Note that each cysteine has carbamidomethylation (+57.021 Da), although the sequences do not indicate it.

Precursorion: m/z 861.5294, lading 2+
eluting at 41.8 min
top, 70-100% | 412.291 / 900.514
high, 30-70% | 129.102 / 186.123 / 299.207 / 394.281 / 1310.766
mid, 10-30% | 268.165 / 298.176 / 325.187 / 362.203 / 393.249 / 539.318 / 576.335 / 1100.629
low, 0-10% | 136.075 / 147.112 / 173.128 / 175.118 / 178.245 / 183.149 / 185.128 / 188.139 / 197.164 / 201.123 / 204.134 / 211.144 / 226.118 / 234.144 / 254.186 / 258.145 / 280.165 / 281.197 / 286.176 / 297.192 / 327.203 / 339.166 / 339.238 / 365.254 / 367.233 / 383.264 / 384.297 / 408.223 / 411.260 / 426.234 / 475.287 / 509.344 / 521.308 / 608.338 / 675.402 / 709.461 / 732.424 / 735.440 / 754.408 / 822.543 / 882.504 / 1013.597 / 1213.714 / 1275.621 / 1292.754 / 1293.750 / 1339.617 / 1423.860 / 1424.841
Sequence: IGKLPISIPAGVTISQK
Confidence: very high
Mods: none | Mass error: -0.5 ppm | Bonds covered: 12 of 16 | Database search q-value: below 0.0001 | From protein: Large ribosomal subunit protein uL6 (rplF, A0A2A6EDS4) | Organism: Prevotella intermedia
Labelled peaks:
147.112 y1
362.203 y3
475.287 y4
576.335 y5
675.402 y6
732.424 y7
900.514 y9
1013.597 y10
1100.629 y11
1213.714 y12
1310.766 y13
1423.860 y14
299.207 b3
412.291 b4
509.344 b5
709.461 b7
822.543 b8
129.102 y1-H2O
258.145 y2-NH3
882.504 y9-H2O
1292.754 y13-H2O
1293.750 y13-NH3
281.197 b3-H2O
394.281 b4-H2O
384.297 a4
173.128 int IS-CO
183.149 int LP-CO
186.123 int GK
201.123 int IS
211.144 int LP
226.118 int PAG
280.165 int PIS-H2O
298.176 int PIS
325.187 int PAGV
339.238 int KLP
411.260 int LPIS
426.234 int PAGVT
539.318 int PAGVTI

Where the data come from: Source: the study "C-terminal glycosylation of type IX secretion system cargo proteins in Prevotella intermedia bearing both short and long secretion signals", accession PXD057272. Species: Prevotella intermedia ATCC 25611 = DSM 20706. Experimental condition: strain: ATCC 25611; medium: brain-heart infusion and tryptic soy broth with hemin, vitamin K and cysteine; time: 24 h growth. The proteins were cleaved with trypsin. The instrument was Orbitrap Fusion Lumos.